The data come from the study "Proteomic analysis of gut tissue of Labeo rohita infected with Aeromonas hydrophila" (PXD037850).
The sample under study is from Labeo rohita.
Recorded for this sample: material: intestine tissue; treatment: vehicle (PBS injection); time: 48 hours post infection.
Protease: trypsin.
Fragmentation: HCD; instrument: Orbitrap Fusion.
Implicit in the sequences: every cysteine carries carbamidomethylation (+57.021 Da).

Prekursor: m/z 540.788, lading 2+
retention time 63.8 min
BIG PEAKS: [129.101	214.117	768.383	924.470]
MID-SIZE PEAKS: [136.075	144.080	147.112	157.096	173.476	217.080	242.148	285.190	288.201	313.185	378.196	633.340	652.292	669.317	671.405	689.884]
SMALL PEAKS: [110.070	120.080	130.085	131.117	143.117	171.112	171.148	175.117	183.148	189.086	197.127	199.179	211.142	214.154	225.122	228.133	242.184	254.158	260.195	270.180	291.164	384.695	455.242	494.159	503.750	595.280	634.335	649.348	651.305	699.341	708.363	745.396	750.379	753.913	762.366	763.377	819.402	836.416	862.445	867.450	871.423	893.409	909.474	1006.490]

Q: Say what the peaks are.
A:
- a1, 129.101
- y7, 768.383
- y9, 924.470
- b2, 214.117
- y6, 669.317
- y4, 378.196
- b3, 313.185
- b1, 157.096
- a3, 285.190
- y6-NH3, 652.292
- y1, 147.112
- imm. Y, 136.075
- VQ internal, 228.133
- y8, 867.450
- y6-H2O, 651.305
- y3, 291.164
- y1-NH3, 130.085
- y7-H2O, 750.379
- y7^2, 384.695

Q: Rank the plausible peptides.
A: [+43.0058]-IGVVQYSGSK (confidence 0.90)

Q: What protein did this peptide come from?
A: Tryptophan 2,3-dioxygenase (TDO2, A0A498NRY6), residues 924 to 933.

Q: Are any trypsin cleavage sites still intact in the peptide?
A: No.